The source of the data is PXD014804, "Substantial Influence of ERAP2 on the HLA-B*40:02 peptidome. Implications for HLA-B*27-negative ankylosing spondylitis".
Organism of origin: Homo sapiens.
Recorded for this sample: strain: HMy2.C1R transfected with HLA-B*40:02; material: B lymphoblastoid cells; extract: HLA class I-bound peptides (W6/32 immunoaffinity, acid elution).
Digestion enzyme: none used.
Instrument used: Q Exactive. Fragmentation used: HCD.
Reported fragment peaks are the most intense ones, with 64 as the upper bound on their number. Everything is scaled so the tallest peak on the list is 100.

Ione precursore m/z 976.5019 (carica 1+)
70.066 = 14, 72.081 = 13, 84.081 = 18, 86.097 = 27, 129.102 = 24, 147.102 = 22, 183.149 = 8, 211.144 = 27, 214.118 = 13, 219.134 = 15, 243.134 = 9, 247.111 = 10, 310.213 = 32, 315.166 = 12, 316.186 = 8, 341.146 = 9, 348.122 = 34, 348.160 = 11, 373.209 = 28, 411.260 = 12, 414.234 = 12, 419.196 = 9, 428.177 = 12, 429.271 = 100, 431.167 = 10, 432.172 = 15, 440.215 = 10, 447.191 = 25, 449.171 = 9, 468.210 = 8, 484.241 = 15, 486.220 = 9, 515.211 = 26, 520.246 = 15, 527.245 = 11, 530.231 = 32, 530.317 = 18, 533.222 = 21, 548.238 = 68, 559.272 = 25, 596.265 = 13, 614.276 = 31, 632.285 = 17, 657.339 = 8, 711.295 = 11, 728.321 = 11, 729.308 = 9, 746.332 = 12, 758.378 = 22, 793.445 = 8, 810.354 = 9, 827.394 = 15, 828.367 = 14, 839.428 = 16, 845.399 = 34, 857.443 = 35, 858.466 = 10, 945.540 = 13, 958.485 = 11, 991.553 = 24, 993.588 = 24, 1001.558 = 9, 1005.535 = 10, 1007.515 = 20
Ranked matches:
1) AEM[+15.9949]VTPLVT [99%]
Elemental formula: C42H73N9O15S
Mass error: -0.1 ppm
Share of listed intensity explained: 45%
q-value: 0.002
Protein match: Protein FAN (NSMAF, Q92636)
Species: Homo sapiens
Matched peaks: 70.066 [imm(P)]; 72.081 [imm(V)]; 86.097 [imm(L/I)]; 219.134 [y2]; 310.213 [int. PLV]; 348.122 [b3]; 348.160 [int. M[+15.9949]VT]; 411.260 [y4-H2O]; 419.196 [a4]; 429.271 [y4]; 447.191 [b4]; 484.241 [b5-CH4SO]; 520.246 [a5]; 530.231 [b5-H2O]; 530.317 [y5]; 548.238 [b5]; 758.378 [b7]; 793.445 [b8-CH4SO]; 839.428 [b8-H2O]; 857.443 [b8]; 958.485 [p-H2O]